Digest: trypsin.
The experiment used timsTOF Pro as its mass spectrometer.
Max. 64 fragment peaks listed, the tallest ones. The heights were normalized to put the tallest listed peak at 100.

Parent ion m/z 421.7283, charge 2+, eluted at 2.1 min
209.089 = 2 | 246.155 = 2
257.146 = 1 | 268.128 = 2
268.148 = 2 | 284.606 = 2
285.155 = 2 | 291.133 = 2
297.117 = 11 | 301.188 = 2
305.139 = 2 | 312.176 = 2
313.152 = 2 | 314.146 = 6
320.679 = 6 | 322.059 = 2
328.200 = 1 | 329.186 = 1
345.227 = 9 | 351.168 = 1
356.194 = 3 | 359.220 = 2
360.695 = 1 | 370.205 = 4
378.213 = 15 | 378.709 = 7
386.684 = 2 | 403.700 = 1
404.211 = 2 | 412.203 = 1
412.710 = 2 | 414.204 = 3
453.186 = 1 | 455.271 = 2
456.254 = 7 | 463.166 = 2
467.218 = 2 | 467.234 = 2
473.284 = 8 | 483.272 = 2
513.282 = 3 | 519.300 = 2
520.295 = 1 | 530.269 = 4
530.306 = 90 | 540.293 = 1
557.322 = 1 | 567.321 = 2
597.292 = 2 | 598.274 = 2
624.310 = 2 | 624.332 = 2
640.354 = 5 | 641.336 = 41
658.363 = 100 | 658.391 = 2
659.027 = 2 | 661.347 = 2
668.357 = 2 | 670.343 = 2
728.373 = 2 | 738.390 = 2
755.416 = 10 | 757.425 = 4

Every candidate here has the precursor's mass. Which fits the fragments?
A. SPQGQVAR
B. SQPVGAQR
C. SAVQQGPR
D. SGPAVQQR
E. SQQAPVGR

Answer: A
Per candidate, the matched b and y ions number 9 for A, 4 for B, 2 for C, 4 for D and 2 for E.

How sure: high, 99%
Ion assignments:
y2	246.16
y3	345.23
y4	473.28
y5	530.31
y6	658.36
y7	755.42
y7^2+	378.21
b3	313.15
b6	597.29
y3-NH3	328.20
y4-H2O	455.27
y4-NH3	456.25
y5-NH3	513.28
y5-NH3^2+	257.15
y6-NH3	641.34
y7-NH3	738.39
a3	285.16
QGQ internal	314.15
GQVA internal	356.19